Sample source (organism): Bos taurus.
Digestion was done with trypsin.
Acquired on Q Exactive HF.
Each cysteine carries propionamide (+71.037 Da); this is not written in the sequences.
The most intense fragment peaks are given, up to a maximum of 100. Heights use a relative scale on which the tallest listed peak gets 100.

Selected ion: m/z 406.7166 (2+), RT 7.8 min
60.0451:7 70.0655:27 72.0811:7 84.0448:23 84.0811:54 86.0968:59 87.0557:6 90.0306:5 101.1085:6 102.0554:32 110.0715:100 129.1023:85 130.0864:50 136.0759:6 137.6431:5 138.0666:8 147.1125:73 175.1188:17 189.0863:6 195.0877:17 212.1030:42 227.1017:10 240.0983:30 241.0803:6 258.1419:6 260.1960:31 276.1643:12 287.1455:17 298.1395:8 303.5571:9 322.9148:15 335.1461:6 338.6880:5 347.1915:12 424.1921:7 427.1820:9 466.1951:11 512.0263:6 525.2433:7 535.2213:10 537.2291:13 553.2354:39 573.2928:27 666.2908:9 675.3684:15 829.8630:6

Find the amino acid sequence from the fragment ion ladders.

Neutral mass 811.419 Da (precursor m/z 406.7166, 2+).

y ladder, starting at 19.018 for water plus a proton, read from the C-terminus:
y1 147.1125: +128.0947 = K
y2 260.1960: +113.0835 = L/I
y? 675.3684: +415.1724 = residues not identified by this step
MH+ minus the last y ion: 137.06 = H

Take a proton (1.007) as the start and read the b series from the N-terminus:
b2 195.0877: +194.0804 = perhaps G + H (order unknown)
b? 424.1921: +229.1044 = perhaps Q + T (order unknown)
b? 553.2354: +129.0433 = E
Between the last b ion and the whole peptide (MH+ - H2O): 241.18 = perhaps K + L/I (order unknown)

Across the two ladders, b 195.0877 to the complement of y 675.3684: 57.02 = G

So far the sequence reads HG[229.1044 Da]ELK, with masses in place of the unread parts. Any L could be I.

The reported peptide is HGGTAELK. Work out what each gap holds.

GTA weighs 229.106, for the gap of 229.1044.
Its calculated mass is 811.419 Da, and the precursor gives 811.419.

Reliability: confident, 99%
Matched peaks:
  84.0448 E-H2O immonium
  84.0811 K-NH3 immonium
  86.0968 L/I immonium
  101.1085 K immonium
  102.0554 E immonium
  110.0715 H immonium
  129.1023 y1-H2O
  130.0864 y1-NH3
  147.1125 y1
  195.0877 b2
  260.1960 y2
  335.1461 b4-H2O
  424.1921 b5
  525.2433 a6
  535.2213 b6-H2O
  553.2354 b6
  675.3684 y7